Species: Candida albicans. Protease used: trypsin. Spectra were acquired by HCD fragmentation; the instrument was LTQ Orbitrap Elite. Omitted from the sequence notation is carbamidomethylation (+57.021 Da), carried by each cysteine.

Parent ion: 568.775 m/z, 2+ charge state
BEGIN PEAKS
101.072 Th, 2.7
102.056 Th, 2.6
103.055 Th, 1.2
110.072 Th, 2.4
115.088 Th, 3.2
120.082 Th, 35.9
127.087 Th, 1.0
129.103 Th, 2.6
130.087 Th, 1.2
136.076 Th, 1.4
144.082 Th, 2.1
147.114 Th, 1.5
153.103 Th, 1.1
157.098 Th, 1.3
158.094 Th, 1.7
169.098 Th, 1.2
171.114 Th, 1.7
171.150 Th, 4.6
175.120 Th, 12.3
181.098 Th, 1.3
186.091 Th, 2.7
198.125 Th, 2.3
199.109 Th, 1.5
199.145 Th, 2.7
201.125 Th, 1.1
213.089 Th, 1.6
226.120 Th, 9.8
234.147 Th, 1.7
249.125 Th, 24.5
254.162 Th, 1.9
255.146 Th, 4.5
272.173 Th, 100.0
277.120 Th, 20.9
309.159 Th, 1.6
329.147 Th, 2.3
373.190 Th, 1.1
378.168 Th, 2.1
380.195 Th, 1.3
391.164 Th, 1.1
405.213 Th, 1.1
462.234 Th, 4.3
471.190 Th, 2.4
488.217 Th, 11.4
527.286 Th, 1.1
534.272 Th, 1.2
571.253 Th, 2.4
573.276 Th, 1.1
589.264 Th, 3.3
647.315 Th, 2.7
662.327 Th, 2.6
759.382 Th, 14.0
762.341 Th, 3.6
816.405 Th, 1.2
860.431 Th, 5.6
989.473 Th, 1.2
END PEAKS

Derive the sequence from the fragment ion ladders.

The precursor ion at m/z 568.775 carries charge 2+, so its neutral mass is 1135.535 Da.

y series, reading in from the C-terminus, initial value water plus a proton (19.018):
y1 175.120: +156.102 = R
y2 272.173: +97.053 = P
y4 534.272: +262.099 = maybe D + F, or M + M; order not shown
y5 662.327: +128.055 = Q
y6 759.382: +97.055 = P
y7 860.431: +101.049 = T
y8 989.473: +129.042 = E
Intact peptide (MH+) less the final y ion: 147.07 = F

The b ladder begins at 1.007 (a proton) and is read from the N-terminus:
b2 277.120: +276.113 = maybe E + F; order not shown
b3 378.168: +101.048 = T

Sequence with mass gaps: FETPQ[gap 262.099]PR.

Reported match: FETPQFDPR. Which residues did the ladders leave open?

The gap of 262.099 is FD, calculated 262.095.
Whole peptide: calculated 1135.530 Da, measured 1135.535.

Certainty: very high
What each peak is: y2 at 272.173 | immonium F at 120.082 | a2 at 249.125 | b2 at 277.120 | y6 at 759.382 | y1 at 175.120 | internal-PQFD at 488.217 | internal-PQ at 226.120 | y7 at 860.431 | y2-NH3 at 255.146 | immonium Q at 101.072 | immonium E at 102.056 | y5 at 662.327 | internal-PQ-CO at 198.125 | b3 at 378.168 | y2-H2O at 254.162 | y1-NH3 at 158.094 | internal-TP-CO at 171.114 | internal-DP at 213.089 | internal-TP at 199.109 | y6++ at 380.195 | internal-TP-H2O at 181.098 | y4 at 534.272 | y8 at 989.473 | internal-QFD at 391.164 | internal-PQF at 373.190